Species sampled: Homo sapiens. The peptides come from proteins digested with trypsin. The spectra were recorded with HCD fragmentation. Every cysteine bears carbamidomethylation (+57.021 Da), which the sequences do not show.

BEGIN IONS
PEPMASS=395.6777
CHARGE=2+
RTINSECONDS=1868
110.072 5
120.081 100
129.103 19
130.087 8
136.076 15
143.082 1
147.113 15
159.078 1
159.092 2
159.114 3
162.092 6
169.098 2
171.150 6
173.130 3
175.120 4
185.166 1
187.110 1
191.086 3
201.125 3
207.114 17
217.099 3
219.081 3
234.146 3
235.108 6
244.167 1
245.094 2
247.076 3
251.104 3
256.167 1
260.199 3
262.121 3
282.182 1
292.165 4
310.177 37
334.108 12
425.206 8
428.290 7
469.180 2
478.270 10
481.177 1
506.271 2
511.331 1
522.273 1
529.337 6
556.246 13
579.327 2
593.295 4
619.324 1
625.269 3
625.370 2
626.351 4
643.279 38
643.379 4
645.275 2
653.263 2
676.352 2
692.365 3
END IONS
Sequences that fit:
1. FSMDYK | 99%
Modified residues: none; Mass error: +5.2 ppm; Share of listed intensity explained: 73%; Cleavages seen: 5 of 5; From protein: Protocadherin Fat 1 (FAT1, Q14517); Measured neutral mass: 789.341 Da
Fragment matches: 120.081 -> imm. F | 129.103 -> y1-H2O | 130.087 -> y1-NH3 | 136.076 -> imm. Y | 147.113 -> y1 | 191.086 -> internal SM-CO | 207.114 -> a2 | 217.099 -> b2-H2O | 219.081 -> internal SM | 235.108 -> b2 | 247.076 -> internal MD | 292.165 -> y2-H2O | 310.177 -> y2 | 334.108 -> internal SMD | 425.206 -> y3 | 481.177 -> b4 | 556.246 -> y4 | 625.269 -> y5-H2O | 643.279 -> y5